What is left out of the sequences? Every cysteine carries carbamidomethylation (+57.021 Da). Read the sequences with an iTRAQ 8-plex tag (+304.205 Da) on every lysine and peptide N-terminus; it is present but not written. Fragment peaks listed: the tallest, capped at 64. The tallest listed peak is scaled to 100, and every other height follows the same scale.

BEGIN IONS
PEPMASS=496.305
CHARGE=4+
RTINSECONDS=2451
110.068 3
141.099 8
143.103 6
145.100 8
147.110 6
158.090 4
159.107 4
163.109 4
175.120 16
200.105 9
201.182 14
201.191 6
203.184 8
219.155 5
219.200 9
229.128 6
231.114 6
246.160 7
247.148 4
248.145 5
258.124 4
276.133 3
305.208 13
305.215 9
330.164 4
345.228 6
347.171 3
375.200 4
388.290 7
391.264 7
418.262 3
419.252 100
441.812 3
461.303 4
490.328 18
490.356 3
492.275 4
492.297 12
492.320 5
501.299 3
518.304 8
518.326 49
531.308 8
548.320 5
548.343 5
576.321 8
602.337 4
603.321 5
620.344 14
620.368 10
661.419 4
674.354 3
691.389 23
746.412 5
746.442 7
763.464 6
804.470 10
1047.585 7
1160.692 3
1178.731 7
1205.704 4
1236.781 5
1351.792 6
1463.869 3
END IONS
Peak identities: 158.090 [y1-NH3] | 175.120 [y1] | 200.105 [internal AQ] | 229.128 [y2-NH3] | 246.160 [y2] | 276.133 [internal QF] | 305.215 [cleaved tag] | 345.228 [y3] | 347.171 [internal AQF] | 391.264 [a1] | 419.252 [b1] | 490.328 [a2] | 492.297 [y4] | 501.299 [b2-NH3] | 518.326 [b2] | 603.321 [y5-NH3] | 620.344 [y5] | 661.419 [internal IDK] | 674.354 [y6-NH3] | 691.389 [y6] | 746.442 [b4] | 804.470 [y7] | 1178.731 [b5] | 1236.781 [y8] | 1351.792 [y9]
Suggested sequence: NVIDKLAQFVAR (confident)
Modified residues: only the fixed ones; Intensity explained: 60%; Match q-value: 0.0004

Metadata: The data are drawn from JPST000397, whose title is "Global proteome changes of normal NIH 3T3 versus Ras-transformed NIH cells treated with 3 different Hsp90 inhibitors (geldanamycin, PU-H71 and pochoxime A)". The sample was sourced from Mus musculus. Sample details: material: cultured fibroblast cells; time: 24 h treatment; medium: DMEM with 10% fetal bovine serum; mixed in run: normal NIH-3T3 and Ras-transformed NIH-3T3 cells treated with vehicle (DMSO), geldanamycin, PU-H71 or pochoxime A. Enzymatic digestion was performed using trypsin. MS/MS acquired on TripleTOF 5600.